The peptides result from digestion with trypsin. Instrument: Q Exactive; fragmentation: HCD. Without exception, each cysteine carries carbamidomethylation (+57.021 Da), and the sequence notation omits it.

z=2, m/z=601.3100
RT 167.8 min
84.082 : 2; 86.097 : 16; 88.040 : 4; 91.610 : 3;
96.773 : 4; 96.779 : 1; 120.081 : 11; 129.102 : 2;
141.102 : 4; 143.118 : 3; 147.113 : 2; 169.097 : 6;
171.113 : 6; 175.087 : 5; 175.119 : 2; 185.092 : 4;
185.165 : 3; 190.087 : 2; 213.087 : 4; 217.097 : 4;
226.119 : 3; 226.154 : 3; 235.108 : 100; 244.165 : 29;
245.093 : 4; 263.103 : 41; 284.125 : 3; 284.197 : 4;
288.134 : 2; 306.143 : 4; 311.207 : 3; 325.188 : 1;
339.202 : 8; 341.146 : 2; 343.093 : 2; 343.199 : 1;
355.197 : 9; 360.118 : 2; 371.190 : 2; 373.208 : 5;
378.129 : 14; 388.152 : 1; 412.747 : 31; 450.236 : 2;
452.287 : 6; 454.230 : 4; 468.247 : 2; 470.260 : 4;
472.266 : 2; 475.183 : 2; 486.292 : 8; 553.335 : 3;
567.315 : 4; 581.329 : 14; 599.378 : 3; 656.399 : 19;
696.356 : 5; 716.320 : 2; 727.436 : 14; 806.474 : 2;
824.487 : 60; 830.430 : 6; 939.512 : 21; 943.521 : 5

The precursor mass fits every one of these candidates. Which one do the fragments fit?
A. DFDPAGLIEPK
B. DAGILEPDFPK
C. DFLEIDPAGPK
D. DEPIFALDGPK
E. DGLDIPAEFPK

Option A.

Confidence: 99%
Peak annotations: y1 147.11, y2 244.17, y3 373.21, y4 486.29, y5 599.38, y6 656.40, y7 727.44, y8 824.49, y8^2+ 412.75, y9 939.51, y9^2+ 470.26, b2 263.10, b3 378.13, b4 475.18, b7 716.32, y1-18 129.10, y2-18 226.15, y3-18 355.20, y8-18 806.47, b2-18 245.09, b3-18 360.12, a1 88.04, a2 235.11, internal PA-28 141.10, internal GL-28 143.12, internal PA 169.10, internal GL 171.11, internal DP-28 185.09, internal DP 213.09, internal PAG 226.12, internal DPA 284.13, internal GLI 284.20, internal PAGL 339.20, internal DPAG 341.15, internal PAGLI 452.29, internal PAGLIE 581.33, immonium K-17 84.08, immonium L/I 86.10, immonium F 120.08